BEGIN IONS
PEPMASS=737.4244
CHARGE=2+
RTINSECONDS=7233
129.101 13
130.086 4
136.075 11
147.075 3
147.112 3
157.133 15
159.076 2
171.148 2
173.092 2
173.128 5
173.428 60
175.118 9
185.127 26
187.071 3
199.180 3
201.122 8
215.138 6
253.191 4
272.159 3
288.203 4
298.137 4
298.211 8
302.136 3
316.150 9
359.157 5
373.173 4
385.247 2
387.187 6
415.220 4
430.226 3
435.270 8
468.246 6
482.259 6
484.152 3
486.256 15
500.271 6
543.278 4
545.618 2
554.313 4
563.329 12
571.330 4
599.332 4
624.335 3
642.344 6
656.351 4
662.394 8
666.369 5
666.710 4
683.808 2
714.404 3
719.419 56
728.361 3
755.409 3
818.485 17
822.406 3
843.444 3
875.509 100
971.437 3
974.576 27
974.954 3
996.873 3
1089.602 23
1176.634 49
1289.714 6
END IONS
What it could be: {"LAISDVGVGVQFIR": "99%"}
PTMs: none
Error: -0.6 ppm
Backbone bonds with an ion: 12 of 13
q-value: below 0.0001
Protein: Formiminotetrahydrofolate cyclodeaminase (ABID13_003440, A0A3E2VQ89)
Organism: Enterocloster citroniae
Residues the ladder does not order: L1-A2
Ions assigned: {"175.118": "y1", "288.203": "y2", "435.270": "y3", "563.329": "y4", "662.394": "y5", "719.419": "y6", "818.485": "y7", "875.509": "y8", "974.576": "y9", "1089.602": "y10", "1176.634": "y11", "1289.714": "y12", "185.127": "b2", "298.211": "b3", "385.247": "b4", "500.271": "b5", "599.332": "b6", "656.351": "b7", "482.259": "b5-H2O", "157.133": "a2", "173.128": "int(IS-CO)", "201.122": "int(IS)", "272.159": "int(AIS)", "298.137": "int(ISD-H2O)", "302.136": "int(SDV)", "316.150": "int(ISD)", "359.157": "int(SDVG)", "387.187": "int(AISD)", "415.220": "int(ISDV)"}

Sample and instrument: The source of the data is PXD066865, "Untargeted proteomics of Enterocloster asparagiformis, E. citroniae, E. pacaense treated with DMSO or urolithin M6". The sample: material: cell lysate; treatment: vehicle (DMSO); time: 4 h. The peptides come from proteins digested with trypsin. The instrument in this experiment was Orbitrap Fusion.